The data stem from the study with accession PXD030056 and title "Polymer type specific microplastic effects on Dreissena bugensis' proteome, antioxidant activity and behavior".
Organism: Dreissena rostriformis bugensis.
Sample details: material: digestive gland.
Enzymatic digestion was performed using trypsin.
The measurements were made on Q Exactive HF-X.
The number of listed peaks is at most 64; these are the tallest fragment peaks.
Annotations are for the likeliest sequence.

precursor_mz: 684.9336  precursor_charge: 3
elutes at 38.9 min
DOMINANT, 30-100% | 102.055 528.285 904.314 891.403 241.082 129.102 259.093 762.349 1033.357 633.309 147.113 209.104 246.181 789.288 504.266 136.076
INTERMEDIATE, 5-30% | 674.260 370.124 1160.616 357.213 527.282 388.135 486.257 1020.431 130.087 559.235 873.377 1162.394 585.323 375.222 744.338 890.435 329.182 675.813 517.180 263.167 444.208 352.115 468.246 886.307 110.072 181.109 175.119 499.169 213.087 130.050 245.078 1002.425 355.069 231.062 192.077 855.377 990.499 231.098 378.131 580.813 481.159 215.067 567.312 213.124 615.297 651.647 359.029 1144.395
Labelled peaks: none made
Sequences that fit: no peptide assigned